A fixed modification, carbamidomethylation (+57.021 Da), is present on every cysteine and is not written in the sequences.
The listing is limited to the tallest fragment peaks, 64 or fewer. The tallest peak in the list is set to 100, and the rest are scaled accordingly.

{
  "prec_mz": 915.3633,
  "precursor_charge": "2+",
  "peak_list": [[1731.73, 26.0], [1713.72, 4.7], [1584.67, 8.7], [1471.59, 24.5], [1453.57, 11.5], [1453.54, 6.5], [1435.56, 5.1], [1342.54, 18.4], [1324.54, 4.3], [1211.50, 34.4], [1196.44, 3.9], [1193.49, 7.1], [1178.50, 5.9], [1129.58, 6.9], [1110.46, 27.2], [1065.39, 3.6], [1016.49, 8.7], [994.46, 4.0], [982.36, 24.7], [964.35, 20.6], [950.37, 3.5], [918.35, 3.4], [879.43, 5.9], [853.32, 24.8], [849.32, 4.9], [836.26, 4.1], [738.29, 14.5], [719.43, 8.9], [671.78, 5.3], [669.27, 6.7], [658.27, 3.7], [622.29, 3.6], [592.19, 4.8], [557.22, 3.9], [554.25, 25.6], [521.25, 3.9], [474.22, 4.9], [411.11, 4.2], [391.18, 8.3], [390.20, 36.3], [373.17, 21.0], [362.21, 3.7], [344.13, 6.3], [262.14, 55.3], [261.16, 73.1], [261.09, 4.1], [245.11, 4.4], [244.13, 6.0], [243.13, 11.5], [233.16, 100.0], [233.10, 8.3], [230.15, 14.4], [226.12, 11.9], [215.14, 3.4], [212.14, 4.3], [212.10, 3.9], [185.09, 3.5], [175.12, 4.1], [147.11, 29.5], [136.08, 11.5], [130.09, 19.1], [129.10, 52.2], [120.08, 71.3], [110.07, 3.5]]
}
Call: FLEMTKEDS[Phospho]DYEDK
ID confidence: confident, 99%
Monoisotopic mass: 1828.7114 Da
Error: +0.3 ppm
Share of listed intensity explained: 81%
Bonds covered: 11 of 13
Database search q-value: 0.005
Residues the ladder does not order: F1-L2, K6-E7
Fragment annotation:
| m/z | ion |
|---|---|
| 147.11 | y1 |
| 262.14 | y2 |
| 391.18 | y3 |
| 554.25 | y4 |
| 669.27 | y5 |
| 836.26 | y6 |
| 261.16 | b2 |
| 390.20 | b3 |
| 521.25 | b4 |
| 622.29 | b5 |
| 879.43 | b7 |
| 994.46 | b8 |
| 129.10 | y1-H2O |
| 130.09 | y1-NH3 |
| 244.13 | y2-H2O |
| 245.11 | y2-NH3 |
| 373.17 | y3-H2O |
| 738.29 | y6-H3PO4 |
| 853.32 | y7-H3PO4 |
| 982.36 | y8-H3PO4 |
| 1110.46 | y9-H3PO4 |
| 1211.50 | y10-H3PO4 |
| 1342.54 | y11-H3PO4 |
| 671.78 | y11-H3PO4²⁺ |
| 1471.59 | y12-H3PO4 |
| 1584.67 | y13-H3PO4 |
| 1178.50 | b10-H3PO4 |
| 233.16 | a2 |
| 362.21 | a3 |
| 212.14 | internal TK-H2O |
| 215.14 | internal LE-CO |
| 230.15 | internal TK |
| 233.10 | internal MT |
| 243.13 | internal LE |
| 261.09 | internal EM |
| 474.22 | internal TKED |
| 120.08 | Imm-F |
| 136.08 | Imm-Y |

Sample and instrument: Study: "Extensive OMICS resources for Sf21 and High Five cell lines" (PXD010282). The study's record names Spodoptera frugiperda and Trichoplusia ni. The proteins were cleaved with trypsin. Where isotope peaks gave a fragment's charge, it was converted to its singly charged m/z.